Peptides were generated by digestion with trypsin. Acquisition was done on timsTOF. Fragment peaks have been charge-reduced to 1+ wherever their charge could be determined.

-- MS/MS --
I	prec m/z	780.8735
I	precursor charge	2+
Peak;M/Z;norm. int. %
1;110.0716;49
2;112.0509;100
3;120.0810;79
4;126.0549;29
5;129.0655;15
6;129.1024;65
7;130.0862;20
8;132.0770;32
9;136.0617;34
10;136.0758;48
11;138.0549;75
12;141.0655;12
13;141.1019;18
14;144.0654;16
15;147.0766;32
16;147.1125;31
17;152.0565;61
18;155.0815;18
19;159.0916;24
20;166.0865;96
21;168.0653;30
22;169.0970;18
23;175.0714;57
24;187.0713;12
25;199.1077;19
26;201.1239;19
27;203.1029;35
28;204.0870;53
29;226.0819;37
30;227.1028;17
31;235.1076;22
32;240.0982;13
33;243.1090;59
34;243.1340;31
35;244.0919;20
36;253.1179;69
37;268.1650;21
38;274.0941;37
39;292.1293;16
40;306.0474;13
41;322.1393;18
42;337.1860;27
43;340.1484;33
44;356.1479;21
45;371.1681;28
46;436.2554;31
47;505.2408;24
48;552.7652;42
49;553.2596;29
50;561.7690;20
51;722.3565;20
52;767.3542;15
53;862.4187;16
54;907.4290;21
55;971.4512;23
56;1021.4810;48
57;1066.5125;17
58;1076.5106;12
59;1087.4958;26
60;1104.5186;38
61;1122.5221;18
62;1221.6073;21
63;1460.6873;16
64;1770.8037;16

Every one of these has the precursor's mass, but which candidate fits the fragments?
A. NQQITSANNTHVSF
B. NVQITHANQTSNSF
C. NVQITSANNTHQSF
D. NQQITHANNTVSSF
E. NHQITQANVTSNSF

Answer: D

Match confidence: 0.99
Fragment assignments: {"y1": 166.0865, "imm(F)": 120.0810, "y2": 253.1179, "b2": 243.1090, "imm(H)": 110.0716, "b9": 1021.4810, "b10-18^2": 552.7652, "b10-18": 1104.5186, "b2-17": 226.0819, "y3": 340.1484, "b10-17^2": 553.2596, "b3": 371.1681, "y2-18": 235.1076, "b11": 1221.6073, "b8": 907.4290, "b10^2": 561.7690, "b6": 722.3565, "b10": 1122.5221, "y3-18": 322.1393}